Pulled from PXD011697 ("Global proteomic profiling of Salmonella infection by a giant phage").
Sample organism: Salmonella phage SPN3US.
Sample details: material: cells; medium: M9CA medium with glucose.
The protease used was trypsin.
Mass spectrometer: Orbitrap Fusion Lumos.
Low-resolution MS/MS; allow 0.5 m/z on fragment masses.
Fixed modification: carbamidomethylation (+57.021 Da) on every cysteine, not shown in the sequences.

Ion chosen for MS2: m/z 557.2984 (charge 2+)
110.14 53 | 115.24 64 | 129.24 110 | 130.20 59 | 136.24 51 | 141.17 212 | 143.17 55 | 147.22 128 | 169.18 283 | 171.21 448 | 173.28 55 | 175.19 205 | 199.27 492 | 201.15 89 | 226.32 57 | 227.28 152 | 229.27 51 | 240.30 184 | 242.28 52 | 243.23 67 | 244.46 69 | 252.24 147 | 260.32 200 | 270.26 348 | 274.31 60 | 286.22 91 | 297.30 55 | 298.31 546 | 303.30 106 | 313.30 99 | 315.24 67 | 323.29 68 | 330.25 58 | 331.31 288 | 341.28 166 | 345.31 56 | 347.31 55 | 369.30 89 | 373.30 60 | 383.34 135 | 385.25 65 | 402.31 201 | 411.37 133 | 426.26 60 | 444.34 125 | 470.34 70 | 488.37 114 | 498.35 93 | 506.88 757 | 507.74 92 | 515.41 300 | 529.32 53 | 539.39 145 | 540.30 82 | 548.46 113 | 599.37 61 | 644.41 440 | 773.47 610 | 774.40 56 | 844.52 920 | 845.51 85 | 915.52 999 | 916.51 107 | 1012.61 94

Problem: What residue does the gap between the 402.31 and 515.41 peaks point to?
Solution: Gap of 113.10 observed, consistent with residue mass 113.08 for leucine or isoleucine (L/I).

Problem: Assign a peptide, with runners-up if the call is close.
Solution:
1) TPAAEEIVQR - 0.99

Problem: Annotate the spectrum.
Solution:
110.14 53 n/a | 115.24 64 n/a | 129.24 110 n/a | 130.20 59 n/a | 136.24 51 n/a | 141.17 212 n/a | 143.17 55 n/a | 147.22 128 n/a | 169.18 283 n/a | 171.21 448 a2 | 173.28 55 n/a | 175.19 205 y1 | 199.27 492 b2 | 201.15 89 n/a | 226.32 57 n/a | 227.28 152 n/a | 229.27 51 n/a | 240.30 184 n/a | 242.28 52 a3 | 243.23 67 n/a | 244.46 69 n/a | 252.24 147 b3-H2O | 260.32 200 n/a | 270.26 348 b3 | 274.31 60 n/a | 286.22 91 y2-NH3 | 297.30 55 n/a | 298.31 546 n/a | 303.30 106 y2 | 313.30 99 a4 | 315.24 67 n/a | 323.29 68 b4-H2O | 330.25 58 n/a | 331.31 288 n/a | 341.28 166 b4 | 345.31 56 n/a | 347.31 55 n/a | 369.30 89 n/a | 373.30 60 n/a | 383.34 135 n/a | 385.25 65 y3-NH3 | 402.31 201 y3 | 411.37 133 n/a | 426.26 60 n/a | 444.34 125 n/a | 470.34 70 b5 | 488.37 114 n/a | 498.35 93 y4-NH3 | 506.88 757 y9^2 | 507.74 92 n/a | 515.41 300 y4 | 529.32 53 n/a | 539.39 145 n/a | 540.30 82 n/a | 548.46 113 precursor-H2O^2 | 599.37 61 b6 | 644.41 440 y5 | 773.47 610 y6 | 774.40 56 y6+i | 844.52 920 y7 | 845.51 85 y7+i | 915.52 999 y8 | 916.51 107 y8+i | 1012.61 94 y9

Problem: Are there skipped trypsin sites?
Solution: Zero.

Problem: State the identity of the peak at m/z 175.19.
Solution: m/z 175.19 is y1: the last residue (R), charge 1+.